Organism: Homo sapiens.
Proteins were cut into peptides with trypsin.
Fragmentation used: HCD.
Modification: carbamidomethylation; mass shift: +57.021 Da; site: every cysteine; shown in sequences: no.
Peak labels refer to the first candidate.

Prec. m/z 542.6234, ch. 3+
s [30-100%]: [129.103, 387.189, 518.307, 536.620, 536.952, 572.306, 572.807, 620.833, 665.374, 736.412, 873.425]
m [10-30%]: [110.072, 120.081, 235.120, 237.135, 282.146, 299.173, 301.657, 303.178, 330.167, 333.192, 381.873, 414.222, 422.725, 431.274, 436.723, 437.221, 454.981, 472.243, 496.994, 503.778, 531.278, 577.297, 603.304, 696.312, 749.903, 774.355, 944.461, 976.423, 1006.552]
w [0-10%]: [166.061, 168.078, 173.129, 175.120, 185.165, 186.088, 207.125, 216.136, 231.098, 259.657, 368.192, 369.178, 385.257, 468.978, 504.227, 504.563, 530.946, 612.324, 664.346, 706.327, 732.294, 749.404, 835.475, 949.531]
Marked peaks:
immonium H	110.072
immonium F	120.081
b2-H2O	168.078
y1	175.120
b2	186.088
int PH-CO	207.125
int SK	216.136
int PH	235.120
y5²⁺	259.657
b3-NH3	282.146
b3	299.173
b6-H2O²⁺	301.657
y3	303.178
b7-H2O²⁺	330.167
y6²⁺	333.192
b4-H2O	368.192
b4-NH3	369.178
b8-H2O²⁺	387.189
y4	431.274
b9-H2O²⁺	436.723
b9-NH3²⁺	437.221
b10-H2O²⁺	472.243
y10²⁺	503.778
y5	518.307
parent-H2O³⁺	536.620
parent-NH3³⁺	536.952
y11²⁺	572.306
y11²⁺ 13C	572.807
y12-NH3²⁺	612.324
y12²⁺	620.833
y13²⁺	664.346
y6	665.374
y7	736.412
y15²⁺	749.404
b8-NH3	774.355
y8	835.475
b9-NH3	873.425
b10-NH3	944.461
y9	949.531
y10	1006.552
Best candidate: QGLSPHGNVAFSKAGR (near certain)
Molecular formula: C70H112N24O21
Share of listed intensity explained: 75%
Backbone bonds with an ion: 14 of 15
From protein: von Willebrand factor C and EGF domain-containing protein (VWCE, Q96DN2)
Residues: 753-768
Observed mass: 1624.848 Da